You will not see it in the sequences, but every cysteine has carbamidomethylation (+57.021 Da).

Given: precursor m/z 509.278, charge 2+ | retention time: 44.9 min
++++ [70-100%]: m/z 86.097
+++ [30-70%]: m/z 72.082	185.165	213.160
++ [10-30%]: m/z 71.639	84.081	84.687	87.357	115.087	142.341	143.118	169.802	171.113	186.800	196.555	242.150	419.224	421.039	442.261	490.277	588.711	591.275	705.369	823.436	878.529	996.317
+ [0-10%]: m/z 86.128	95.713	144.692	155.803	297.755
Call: LGAANTPFAR (confidence 90%)
Mods: none; Calculated monoisotopic mass: 1016.5403 Da; Matched intensity: 33%; Backbone bonds with an ion: 4 of 9; Precursor neutral mass: 1016.541 Da; Order not fixed by the main ion series: L1-G2, N5-T6, P7-R10
What each peak is:
86.097: imm L/I
143.118: a2
171.113: b2
242.150: b3
490.277: y4
705.369: y6

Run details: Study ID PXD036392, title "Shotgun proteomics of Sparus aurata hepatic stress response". Organism of origin: Sparus aurata. Sample details: material: liver; trial: hypoxia; time: 48 h. Digestion enzyme: trypsin. Acquisition was done on Q Exactive.